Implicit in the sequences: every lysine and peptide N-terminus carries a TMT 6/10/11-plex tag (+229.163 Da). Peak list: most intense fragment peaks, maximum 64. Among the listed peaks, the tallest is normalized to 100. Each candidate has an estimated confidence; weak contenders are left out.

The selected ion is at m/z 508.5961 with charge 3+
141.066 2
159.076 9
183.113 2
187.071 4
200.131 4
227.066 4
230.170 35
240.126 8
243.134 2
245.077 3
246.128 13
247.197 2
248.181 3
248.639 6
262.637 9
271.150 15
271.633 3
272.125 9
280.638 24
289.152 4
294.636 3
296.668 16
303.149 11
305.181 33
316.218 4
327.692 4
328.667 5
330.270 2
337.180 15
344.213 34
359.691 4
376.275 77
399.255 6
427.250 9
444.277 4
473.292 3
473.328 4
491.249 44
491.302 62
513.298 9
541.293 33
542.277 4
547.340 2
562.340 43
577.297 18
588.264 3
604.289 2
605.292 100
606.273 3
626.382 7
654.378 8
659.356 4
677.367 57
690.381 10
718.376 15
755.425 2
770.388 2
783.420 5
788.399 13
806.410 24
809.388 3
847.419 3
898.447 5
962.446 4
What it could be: {"NM(ox)NLEDADK": 0.99}
PTMs: oxidation on M2
Chemical formula: C57[13C]8H108N14[15N]2O23S
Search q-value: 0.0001
Taxon: Drosophila melanogaster
Stretches of unproven order: none
Marked peaks:
159.08  internal DA-CO
187.07  internal DA
227.07  internal ED-H2O
230.17  cleaved tag
243.13  internal LE
245.08  internal ED
316.22  a(1)
344.21  b(1)
376.28  y(1)
427.25  b(2)-CH4SO
473.29  y(2)-H2O
491.25  b(2)
491.30  y(2)
541.29  b(3)-CH4SO
562.34  y(3)
577.30  a(3)
588.26  b(3)-NH3
605.29  b(3)
654.38  b(4)-CH4SO
659.36  y(4)-H2O
677.37  y(4)
690.38  a(4)
718.38  b(4)
783.42  b(5)-CH4SO
788.40  y(5)-H2O
806.41  y(5)
847.42  b(5)
898.45  b(6)-CH4SO
962.45  b(6)

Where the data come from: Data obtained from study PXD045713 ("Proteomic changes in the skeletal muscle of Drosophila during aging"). This sample is of Drosophila melanogaster origin. Conditions of this sample: run type: fraction series; strain: w1118; material: thorax (skeletal muscle), male; mixed conditions: age 1 week and 8 weeks; fraction: 6. Peptides were generated by digestion with trypsin. Instrument used: Orbitrap Fusion. Fragmentation used: HCD.